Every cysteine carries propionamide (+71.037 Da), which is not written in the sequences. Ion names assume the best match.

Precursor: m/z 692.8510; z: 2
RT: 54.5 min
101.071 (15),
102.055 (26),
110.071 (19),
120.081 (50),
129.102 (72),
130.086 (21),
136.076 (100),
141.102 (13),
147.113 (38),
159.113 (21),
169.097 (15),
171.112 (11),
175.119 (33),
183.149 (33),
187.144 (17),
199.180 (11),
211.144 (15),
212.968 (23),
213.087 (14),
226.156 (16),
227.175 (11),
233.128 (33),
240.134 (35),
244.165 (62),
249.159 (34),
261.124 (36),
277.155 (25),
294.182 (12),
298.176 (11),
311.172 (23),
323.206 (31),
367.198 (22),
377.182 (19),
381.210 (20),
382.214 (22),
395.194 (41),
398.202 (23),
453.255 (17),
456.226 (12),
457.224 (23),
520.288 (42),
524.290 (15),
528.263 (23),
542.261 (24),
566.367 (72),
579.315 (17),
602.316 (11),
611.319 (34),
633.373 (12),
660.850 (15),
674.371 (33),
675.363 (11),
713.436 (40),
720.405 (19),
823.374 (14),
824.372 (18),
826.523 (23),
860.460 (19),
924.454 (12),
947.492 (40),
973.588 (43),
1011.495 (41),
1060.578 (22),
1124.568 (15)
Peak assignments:
F immonium	120.081
Y immonium	136.076
y(1)	175.119
a(2)	233.128
b(2)	261.124
internal PLS	298.176
y(4)	520.288
y(11)-CH4SO 2+	579.315
y(11)-H2O 2+	602.316
y(11) 2+	611.319
y(5)	633.373
parent-CH4SO 2+	660.850
y(6)	720.405
y(8)-CH4SO	860.460
y(8)	924.454
y(9)-CH4SO	947.492
y(9)	1011.495
y(10)-CH4SO	1060.578
y(10)	1124.568
Candidates, best first:
* YPLSGM(+15.99)SLPTFR (confidence 0.99)
Monoisotopic mass: 1383.6857 Da; Backbone bonds with an ion: 8 of 11; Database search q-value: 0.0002; Source protein: Alkylglycerone-phosphate synthase (AGPS, A0A3Q1NBU3); Neutral mass: 1383.687 Da
Probable second peptide in the scan: EPSVFIFPPKPK (2+), giving y(1) 147.113, y(2) 244.165, y(5) 566.367, y(6) 713.436, y(7) 826.523, y(8) 973.588

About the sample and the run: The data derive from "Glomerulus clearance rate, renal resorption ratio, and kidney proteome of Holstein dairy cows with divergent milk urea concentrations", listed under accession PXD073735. The sample was obtained from Bos taurus. The sample: strain: German Holstein; material: kidney cortex and medulla; medium: total mixed ration, 15% crude protein. Digest: trypsin. The measurements were made on Q Exactive HF.